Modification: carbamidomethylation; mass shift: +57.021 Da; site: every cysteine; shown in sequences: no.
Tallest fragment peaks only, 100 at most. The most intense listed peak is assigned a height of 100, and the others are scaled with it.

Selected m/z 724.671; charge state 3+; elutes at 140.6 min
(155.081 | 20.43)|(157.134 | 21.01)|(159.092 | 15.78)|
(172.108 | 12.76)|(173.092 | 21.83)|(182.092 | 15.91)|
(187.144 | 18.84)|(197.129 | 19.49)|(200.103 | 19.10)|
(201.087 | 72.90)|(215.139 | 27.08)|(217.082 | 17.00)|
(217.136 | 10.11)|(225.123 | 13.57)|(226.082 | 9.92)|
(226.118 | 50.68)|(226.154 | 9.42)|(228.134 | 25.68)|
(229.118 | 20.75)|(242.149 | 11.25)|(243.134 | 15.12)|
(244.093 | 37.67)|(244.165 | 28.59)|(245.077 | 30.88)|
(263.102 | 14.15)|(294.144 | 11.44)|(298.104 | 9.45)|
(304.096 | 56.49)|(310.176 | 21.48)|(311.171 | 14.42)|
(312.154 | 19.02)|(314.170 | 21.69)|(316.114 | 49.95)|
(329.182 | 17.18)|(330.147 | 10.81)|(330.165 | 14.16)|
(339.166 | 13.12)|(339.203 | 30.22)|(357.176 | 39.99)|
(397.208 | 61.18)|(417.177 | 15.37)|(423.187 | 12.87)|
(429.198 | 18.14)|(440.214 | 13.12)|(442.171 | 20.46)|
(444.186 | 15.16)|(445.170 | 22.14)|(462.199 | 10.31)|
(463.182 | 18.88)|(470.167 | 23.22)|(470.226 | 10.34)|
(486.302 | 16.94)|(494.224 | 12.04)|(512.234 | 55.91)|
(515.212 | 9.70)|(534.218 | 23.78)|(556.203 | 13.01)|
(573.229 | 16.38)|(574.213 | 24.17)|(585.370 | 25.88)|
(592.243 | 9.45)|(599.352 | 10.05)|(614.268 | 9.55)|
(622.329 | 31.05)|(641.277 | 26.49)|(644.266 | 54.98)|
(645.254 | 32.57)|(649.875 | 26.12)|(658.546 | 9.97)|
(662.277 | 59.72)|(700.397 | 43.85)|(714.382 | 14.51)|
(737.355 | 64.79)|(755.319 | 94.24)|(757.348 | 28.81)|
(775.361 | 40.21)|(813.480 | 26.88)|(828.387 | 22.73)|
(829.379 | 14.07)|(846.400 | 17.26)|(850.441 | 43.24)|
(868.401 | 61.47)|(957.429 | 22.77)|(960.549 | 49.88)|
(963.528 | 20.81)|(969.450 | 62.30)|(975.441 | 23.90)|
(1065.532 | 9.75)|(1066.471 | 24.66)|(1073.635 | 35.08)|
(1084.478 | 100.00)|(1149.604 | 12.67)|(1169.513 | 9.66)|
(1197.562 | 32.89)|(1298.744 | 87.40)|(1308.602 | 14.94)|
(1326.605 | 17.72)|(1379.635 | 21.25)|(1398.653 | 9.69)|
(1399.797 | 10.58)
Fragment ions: 310.18 is y2 | 397.21 is y3 | 512.23 is y4 | 641.28 is y5 | 755.32 is y6 | 868.40 is y7 | 969.45 is y8 | 1084.48 is y9 | 1197.56 is y10 | 1326.61 is y11 | 200.10 is b2 | 462.20 is b4 | 662.28 is b6 | 775.36 is b7 | 846.40 is b8 | 975.44 is b9 | 494.22 is y4-H2O | 1066.47 is y9-H2O | 1308.60 is y11-H2O | 1379.64 is y12-H2O | 182.09 is b2-H2O | 330.15 is b3-NH3 | 444.19 is b4-H2O | 445.17 is b4-NH3 | 573.23 is b5-H2O | 574.21 is b5-NH3 | 644.27 is b6-H2O | 645.25 is b6-NH3 | 757.35 is b7-H2O | 828.39 is b8-H2O | 829.38 is b8-NH3 | 957.43 is b9-H2O | 172.11 is a2 | 173.09 is EA-CO internal | 187.14 is TL-CO internal | 197.13 is TL-H2O internal | 201.09 is EA internal | 215.14 is TL internal | 217.08 is DT internal | 225.12 is EL-H2O internal | 226.08 is NE-H2O internal | 228.13 is LN internal | 229.12 is LD internal | 243.13 is EL internal | 244.09 is NE internal | 245.08 is DE internal | 263.10 is FD internal | 298.10 is DEA-H2O internal | 311.17 is TLN-H2O internal | 312.15 is LDT-H2O internal | 314.17 is EAI internal | 316.11 is DEA internal | 329.18 is TLN internal | 330.17 is LDT internal | 339.17 is LNE-H2O internal | 357.18 is LNE internal | 429.20 is DEAI internal | 463.18 is AFDE internal
Top candidate: QAFDEAIAELDTLNEDSYK (0.99)
Modifications: none; Calculated monoisotopic mass: 2170.9906 Da; Share of listed intensity explained: 63%; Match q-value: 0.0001; Protein match: Tyrosine 3-monooxygenase/tryptophan 5-monooxygenase activation protein beta (YWHAB, A0A671UQC4)

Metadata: Sample from Sparus aurata. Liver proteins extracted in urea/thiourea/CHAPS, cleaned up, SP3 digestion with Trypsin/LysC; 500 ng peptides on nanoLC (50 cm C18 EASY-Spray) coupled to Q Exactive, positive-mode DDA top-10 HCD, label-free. Digest: trypsin. Source instrument: Q Exactive.